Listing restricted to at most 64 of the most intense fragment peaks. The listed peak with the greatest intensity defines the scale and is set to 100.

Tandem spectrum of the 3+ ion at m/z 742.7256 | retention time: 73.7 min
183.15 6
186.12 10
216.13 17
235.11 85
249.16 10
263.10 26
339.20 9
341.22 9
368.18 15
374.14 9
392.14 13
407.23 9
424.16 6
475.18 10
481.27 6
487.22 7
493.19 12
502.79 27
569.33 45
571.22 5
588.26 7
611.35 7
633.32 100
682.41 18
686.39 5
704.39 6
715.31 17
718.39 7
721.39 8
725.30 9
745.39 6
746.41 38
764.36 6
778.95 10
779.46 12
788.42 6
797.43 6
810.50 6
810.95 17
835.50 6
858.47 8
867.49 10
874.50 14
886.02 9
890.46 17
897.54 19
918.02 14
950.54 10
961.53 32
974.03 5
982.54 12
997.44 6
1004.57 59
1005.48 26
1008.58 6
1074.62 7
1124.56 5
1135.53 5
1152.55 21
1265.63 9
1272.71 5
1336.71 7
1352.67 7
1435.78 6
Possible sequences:
1. DFETLK(+57.02)VDFLSKLPEM(+15.99)LK (fairly high)
Mods: carbamidomethylation on K6 and oxidation on M16 | Explained intensity: 76% | Bonds covered: 14 of 17 | Protein match: Glutathione S-transferase class-mu 26 kDa isozyme (P08515) | Protein's organism: Schistosoma japonicum | Measured neutral mass: 2225.155 Da | Stretches of unproven order: P14-E15, M16-K18
Peaks accounted for: y3 407.23; y5 633.32; y6 746.41; y7 874.50; y8 961.53; y8++ 481.27; y9 1074.62; y10++ 611.35; y11 1336.71; y12 1435.78; y12++ 718.39; y13++ 810.95; y14++ 867.49; y15++ 918.02; y16++ 982.54; y17+++ 704.39; b2 263.10; b3 392.14; b4 493.19; b7 890.46; b8 1005.48; b9 1152.55; b10 1265.63; b11 1352.67; b13++ 797.43; y5-CH4SO 569.33; y6-CH4SO 682.41; y7-CH4SO 810.50; y8-CH4SO 897.54; y11-CH4SO 1272.71; y13-CH4SO++ 778.95; y14-CH4SO++ 835.50; y15-CH4SO++ 886.02; y16-CH4SO++ 950.54; b3-H2O 374.14; b4-H2O 475.18; b5-H2O 588.26; b9-NH3 1135.53; b13-H2O++ 788.42; a2 235.11; a9 1124.56; parent-CH4SO+++ 721.39; internal SK 216.13; internal LPEM(+15.99) 487.22; y13-CH4SO++ isotope 779.46

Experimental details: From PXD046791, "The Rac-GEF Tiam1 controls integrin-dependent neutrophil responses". organism=Mus musculus. Experimental condition: material: neutrophils; treatment: fMLP; bait GST-Rac1-G15A; extract: GST-Rac1-G15A pull-down, high-pH reversed-phase fractions. Proteolysis: trypsin. Precursors were fragmented using HCD; instrument: Orbitrap Fusion Lumos.